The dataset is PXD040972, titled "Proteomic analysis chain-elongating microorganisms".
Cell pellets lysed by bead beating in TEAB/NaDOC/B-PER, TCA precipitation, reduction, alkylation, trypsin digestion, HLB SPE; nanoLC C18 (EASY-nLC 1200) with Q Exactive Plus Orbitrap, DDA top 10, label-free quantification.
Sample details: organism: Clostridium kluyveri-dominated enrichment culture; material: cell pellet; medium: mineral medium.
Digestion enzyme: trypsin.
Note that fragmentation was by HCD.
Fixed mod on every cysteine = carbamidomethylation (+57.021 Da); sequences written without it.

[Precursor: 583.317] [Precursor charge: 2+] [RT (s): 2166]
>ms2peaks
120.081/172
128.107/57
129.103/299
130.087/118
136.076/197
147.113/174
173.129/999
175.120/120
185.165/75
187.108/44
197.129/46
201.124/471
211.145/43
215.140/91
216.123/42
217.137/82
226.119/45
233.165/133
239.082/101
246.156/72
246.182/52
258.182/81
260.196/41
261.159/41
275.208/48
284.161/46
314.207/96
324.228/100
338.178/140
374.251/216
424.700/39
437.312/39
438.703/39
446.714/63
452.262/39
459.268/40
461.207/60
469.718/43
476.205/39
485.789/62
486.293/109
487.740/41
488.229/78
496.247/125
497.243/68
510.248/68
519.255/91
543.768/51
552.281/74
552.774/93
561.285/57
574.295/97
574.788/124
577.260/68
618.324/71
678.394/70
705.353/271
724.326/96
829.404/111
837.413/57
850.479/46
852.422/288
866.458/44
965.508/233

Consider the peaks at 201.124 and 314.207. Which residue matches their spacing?
The gap is 113.083, which matches leucine or isoleucine (L/I), residue mass 113.084.

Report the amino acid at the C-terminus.
Lysine (K)

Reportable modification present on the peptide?
No.

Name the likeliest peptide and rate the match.
SILFSEDARK
Probability correct: 99%

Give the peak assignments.
mz,ion
173.129,a2
201.124,b2
129.103,y1-H2O
852.422,y7
705.353,y6
965.508,y8
374.251,y3
147.113,y1
120.081,imm. F
233.165,int LF-CO
130.087,y1-NH3
314.207,b3
618.324,y5
261.159,int LF

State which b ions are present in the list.
b2 and b3.